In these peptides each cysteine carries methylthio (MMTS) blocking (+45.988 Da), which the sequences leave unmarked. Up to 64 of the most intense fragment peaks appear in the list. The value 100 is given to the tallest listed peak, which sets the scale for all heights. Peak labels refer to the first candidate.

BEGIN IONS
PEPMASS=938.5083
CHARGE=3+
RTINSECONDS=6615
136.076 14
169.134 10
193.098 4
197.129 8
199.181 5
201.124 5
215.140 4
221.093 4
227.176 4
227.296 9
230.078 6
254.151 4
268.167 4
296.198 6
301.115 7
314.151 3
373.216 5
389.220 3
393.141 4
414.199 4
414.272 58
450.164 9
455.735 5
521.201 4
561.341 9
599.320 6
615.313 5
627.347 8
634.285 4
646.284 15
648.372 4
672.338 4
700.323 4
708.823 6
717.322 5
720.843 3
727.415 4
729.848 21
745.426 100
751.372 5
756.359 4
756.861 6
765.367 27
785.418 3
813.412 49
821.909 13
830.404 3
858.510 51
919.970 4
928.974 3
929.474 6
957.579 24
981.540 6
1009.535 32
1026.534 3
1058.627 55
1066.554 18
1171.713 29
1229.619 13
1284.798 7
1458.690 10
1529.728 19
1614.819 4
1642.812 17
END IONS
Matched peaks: 414.272 y4, 561.341 y5, 648.372 y6, 745.426 y7, 373.216 y7^2, 858.510 y8, 957.579 y9, 1058.627 y10, 1171.713 y11, 1284.798 y12, 227.176 b2, 627.347 b5, 813.412 b7, 455.735 b8^2, 1009.535 b9, 1066.554 b10, 1229.619 b11, 615.313 b11^2, 672.338 b12^2, 1458.690 b13, 729.848 b13^2, 1529.728 b14, 765.367 b14^2, 1642.812 b15, 821.909 b15^2, 928.974 b17^2, 727.415 y7-H2O, 720.843 b13-H2O^2, 756.359 b14-H2O^2, 756.861 b14-NH3^2, 919.970 b17-H2O^2, 1026.534 b19-NH3^2, 199.181 a2, 785.418 a7, 981.540 a9, 1614.819 a15, 169.134 internal PV-CO, 193.098 internal GY-CO, 197.129 internal PV, 201.124 internal TV, 215.140 internal IT, 221.093 internal GY, 230.078 internal ND, 254.151 internal PVG, 268.167 internal PGI, 301.115 internal NDA, 393.141 internal YND, 414.199 internal NDAL, 450.164 internal GYND, 599.320 internal PSFPGI, 646.284 internal PVGYND, 136.076 imm(Y), 929.474 b17^2 isotope
Assignment: ILREDGEPVGYNDALITVLPSFPGIK
Certainty: 99%
Modified residues: none; Mass error: +0.7 ppm; Explained intensity: 93%; Bond coverage: 18 of 25; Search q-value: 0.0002; Measured neutral mass: 2812.503 Da; Order not fixed by the main ion series: R3-D5, G6-E7, P23-K26

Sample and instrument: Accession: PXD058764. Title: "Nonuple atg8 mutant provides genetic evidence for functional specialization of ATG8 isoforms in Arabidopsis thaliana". Species: Arabidopsis thaliana. Sample conditions: strain: Col-0; material: seedlings, 7-day-old; extract: streptavidin pull-down of biotinylated proteins, on-bead trypsin digest. The digesting enzyme was trypsin. Fragment spectra were generated by HCD and measured on Orbitrap Exploris 480.